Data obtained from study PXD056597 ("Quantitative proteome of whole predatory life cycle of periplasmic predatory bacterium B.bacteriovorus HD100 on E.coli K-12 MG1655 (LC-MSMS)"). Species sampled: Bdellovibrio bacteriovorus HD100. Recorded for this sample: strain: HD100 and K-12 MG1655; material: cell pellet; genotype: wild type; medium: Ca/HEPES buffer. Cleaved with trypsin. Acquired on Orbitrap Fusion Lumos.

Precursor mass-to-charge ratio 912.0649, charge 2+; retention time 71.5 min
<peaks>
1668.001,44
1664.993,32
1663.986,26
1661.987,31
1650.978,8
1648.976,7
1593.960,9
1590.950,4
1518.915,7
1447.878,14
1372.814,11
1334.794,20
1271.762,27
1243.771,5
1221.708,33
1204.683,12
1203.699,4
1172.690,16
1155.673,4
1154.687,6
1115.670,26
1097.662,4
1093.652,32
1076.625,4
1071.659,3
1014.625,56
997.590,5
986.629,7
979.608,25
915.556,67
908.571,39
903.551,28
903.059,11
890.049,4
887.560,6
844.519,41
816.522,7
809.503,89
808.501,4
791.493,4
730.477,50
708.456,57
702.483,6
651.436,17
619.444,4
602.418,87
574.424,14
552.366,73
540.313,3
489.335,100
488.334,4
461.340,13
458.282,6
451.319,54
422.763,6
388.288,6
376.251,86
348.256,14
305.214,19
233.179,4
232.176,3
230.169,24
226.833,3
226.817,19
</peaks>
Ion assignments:
m/z 305.21: whole tag
m/z 348.26: a1
m/z 376.25: b1
m/z 451.32: y1
m/z 461.34: a2
m/z 489.34: b2
m/z 552.37: y2
m/z 574.42: a3
m/z 602.42: b3
m/z 651.44: y3
m/z 702.48: a4
m/z 708.46: y4
m/z 730.48: b4
m/z 791.49: y5-H2O
m/z 809.50: y5
m/z 816.52: a5
m/z 844.52: b5
m/z 887.56: a6
m/z 903.06: p-H2O 2+
m/z 903.55: p-NH3 2+
m/z 908.57: y6
m/z 915.56: b6
m/z 979.61: y7
m/z 986.63: a7
m/z 997.59: b7-NH3
m/z 1014.63: b7
m/z 1076.63: y8-NH3
m/z 1093.65: y8
m/z 1097.66: b8-H2O
m/z 1115.67: b8
m/z 1154.69: b9-H2O
m/z 1155.67: b9-NH3
m/z 1172.69: b9
m/z 1203.70: y9-H2O
m/z 1204.68: y9-NH3
m/z 1221.71: y9
m/z 1243.77: a10
m/z 1271.76: b10
m/z 1334.79: y10
m/z 1372.81: b11
m/z 1447.88: y11
Best match: [+304.2071]-ALIQNAVTGVTK[+304.2071] [0.99]
PTMs: a TMTpro tag on the N-terminus and a TMTpro tag on K12
Molecular formula: C69[13C]14H145N17[15N]4O23
Backbone bonds with an ion: 11 of 11
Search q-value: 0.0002
Source protein: Large ribosomal subunit protein uL6 (rplF, Q6MJ27)
Observed mass: 1822.115 Da